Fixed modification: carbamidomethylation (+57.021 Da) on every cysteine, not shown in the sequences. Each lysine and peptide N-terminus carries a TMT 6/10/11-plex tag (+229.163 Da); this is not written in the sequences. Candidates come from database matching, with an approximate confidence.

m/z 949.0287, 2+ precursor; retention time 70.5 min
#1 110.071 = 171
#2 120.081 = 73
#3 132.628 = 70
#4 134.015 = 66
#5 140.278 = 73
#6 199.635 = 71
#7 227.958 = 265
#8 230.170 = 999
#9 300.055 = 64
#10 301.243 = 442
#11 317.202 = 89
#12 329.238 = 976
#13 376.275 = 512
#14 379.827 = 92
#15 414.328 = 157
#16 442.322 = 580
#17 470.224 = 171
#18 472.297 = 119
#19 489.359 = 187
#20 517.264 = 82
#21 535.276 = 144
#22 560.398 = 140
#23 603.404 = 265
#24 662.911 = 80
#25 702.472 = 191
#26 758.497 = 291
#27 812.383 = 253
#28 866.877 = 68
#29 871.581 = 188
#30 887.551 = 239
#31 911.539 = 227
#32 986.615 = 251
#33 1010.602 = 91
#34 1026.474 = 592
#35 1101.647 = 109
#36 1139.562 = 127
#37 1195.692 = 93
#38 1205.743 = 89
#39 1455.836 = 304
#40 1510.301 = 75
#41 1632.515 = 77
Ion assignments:
376.28: y1 +K
489.36: y2 +I
560.40: y3 +A
758.50: y5 +PT
871.58: y6 +L
986.62: y7 +D
317.20: b1 +S
535.28: b3 +MS
812.38: b5 +YN
1026.47: b7 +VD
1139.56: b8 +L
517.26: b3-H2O
230.17: tag ion
Ranking:
- SMSYNVDLPTAIK, 99%
Calculated mass: 1896.0432 Da; Precursor mass error: -0.2 ppm; Share of listed intensity explained: 42%; Measured neutral mass: 1896.043 Da; Residues whose order the peaks leave open: M2-S3, Y4-N5, P9-T10

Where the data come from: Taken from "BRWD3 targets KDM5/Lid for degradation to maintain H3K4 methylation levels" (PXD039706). Taxonomy: Drosophila melanogaster. The sample: material: embryos; time: 18-24 h after egg laying; extract: anti-HA immunoprecipitation; mixed conditions: BRWD3-HA IP and Oregon-R control IP, 3 replicates each. The proteins were cleaved with trypsin. Instrument and fragmentation method: Orbitrap Fusion, HCD.